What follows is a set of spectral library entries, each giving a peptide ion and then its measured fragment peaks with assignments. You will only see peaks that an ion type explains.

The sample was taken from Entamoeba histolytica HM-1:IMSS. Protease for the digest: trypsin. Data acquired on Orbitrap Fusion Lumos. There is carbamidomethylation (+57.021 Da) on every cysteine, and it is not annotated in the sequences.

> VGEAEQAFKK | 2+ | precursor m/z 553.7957
120.08 7 immonium F
129.10 100 a(2)
130.09 32 y(1)-NH3
147.11 67 y(1)
157.10 41 b(2)
258.11 19 internal GEA
258.14 27 a(3)
275.21 15 y(2)
286.14 18 b(3)
329.15 5 internal AEQ
357.18 5 b(4)
400.18 7 internal AEQA
411.23 12 y(7)++
422.28 16 y(3)
466.74 15 y(8)-H2O++
475.75 15 y(8)++
493.31 13 y(4)
495.26 6 y(9)-H2O++
504.26 41 y(9)++
604.35 7 y(5)-NH3
621.37 17 y(5)
750.41 30 y(6)
821.45 53 y(7)
950.49 20 y(8)
989.51 6 y(9)-H2O
990.50 7 y(9)-NH3
1007.51 84 y(9)
Match confidence: very strong